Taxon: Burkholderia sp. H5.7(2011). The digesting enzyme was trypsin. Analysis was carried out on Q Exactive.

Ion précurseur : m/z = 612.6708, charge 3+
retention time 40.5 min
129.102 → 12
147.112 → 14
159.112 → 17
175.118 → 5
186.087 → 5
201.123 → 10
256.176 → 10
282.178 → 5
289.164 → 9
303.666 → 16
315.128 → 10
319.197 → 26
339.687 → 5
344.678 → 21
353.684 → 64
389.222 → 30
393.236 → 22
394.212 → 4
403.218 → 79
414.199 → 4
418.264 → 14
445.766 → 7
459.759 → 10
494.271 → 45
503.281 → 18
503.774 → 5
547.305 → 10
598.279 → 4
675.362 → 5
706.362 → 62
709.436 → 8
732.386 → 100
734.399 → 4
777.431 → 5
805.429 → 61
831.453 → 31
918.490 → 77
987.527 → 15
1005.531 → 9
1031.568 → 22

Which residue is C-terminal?
Lysine, symbol K.

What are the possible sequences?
{"VRHPSEVLSVGQEVTAK": "firm"}

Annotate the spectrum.
  129.102 y(1)-18
  147.112 y(1)
  186.087 internal-GQ
  201.123 y(2)-17
  256.176 b(2)
  289.164 b(5)(2+)
  315.128 internal-GQE
  319.197 y(3)
  344.678 b(6)-18(2+)
  353.684 b(6)(2+)
  393.236 b(3)
  394.212 b(7)-18(2+)
  403.218 b(7)(2+)
  414.199 internal-VGQE
  418.264 y(4)
  459.759 b(8)(2+)
  494.271 b(9)-18(2+)
  503.281 b(9)(2+)
  547.305 y(5)
  675.362 y(6)
  706.362 b(6)
  732.386 y(7)
  777.431 a(7)
  805.429 b(7)
  831.453 y(8)
  918.490 y(9)
  987.527 b(9)-18
  1031.568 y(10)